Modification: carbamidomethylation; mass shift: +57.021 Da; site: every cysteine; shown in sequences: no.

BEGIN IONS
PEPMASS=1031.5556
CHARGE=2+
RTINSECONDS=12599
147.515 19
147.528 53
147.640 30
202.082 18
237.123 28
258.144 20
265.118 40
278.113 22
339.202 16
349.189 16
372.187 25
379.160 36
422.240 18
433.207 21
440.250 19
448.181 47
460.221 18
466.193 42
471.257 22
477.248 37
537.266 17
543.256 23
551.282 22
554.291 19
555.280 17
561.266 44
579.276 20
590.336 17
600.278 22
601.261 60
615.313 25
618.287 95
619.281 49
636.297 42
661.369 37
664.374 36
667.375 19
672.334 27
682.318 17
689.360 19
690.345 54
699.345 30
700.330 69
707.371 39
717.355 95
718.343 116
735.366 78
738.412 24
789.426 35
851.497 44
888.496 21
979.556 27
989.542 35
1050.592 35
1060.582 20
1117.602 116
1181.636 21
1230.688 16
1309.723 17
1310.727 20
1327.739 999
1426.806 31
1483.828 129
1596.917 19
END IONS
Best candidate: TYNSLGVPIGATVQAIQAMK, 99%
Modified residues: none | Elemental formula: C91H152N24O28S | Cleavages seen: 16 of 19 | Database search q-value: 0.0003 | Neutral mass: 2061.097 Da | Peptide ends: one end was not made by the enzyme
Peak annotations: 349.189 [y3]; 477.248 [y4]; 590.336 [y5]; 661.369 [y6]; 789.426 [y7]; 888.496 [y8]; 989.542 [y9]; 1060.582 [y10]; 1117.602 [y11]; 1230.688 [y12]; 1327.739 [y13]; 664.374 [y13++]; 1426.806 [y14]; 1483.828 [y15]; 1596.917 [y16]; 265.118 [b2]; 379.160 [b3]; 466.193 [b4]; 579.276 [b5]; 636.297 [b6]; 735.366 [b7]; 460.221 [y4-NH3]; 1309.723 [y13-H2O]; 448.181 [b4-H2O]; 561.266 [b5-H2O]; 618.287 [b6-H2O]; 717.355 [b7-H2O]; 718.343 [b7-NH3]; 237.123 [a2]; 551.282 [a5]; 707.371 [a7]; 202.082 [NS internal]; 258.144 [SLG internal]; 278.113 [YN internal]; 339.202 [PIGA internal]; 372.187 [NSLG internal]; 440.250 [PIGAT internal]; 1310.727 [y13-H2O M+1]

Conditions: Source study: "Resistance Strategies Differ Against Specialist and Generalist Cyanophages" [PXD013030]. Digestion: trypsin. These are HCD spectra acquired on Q Exactive.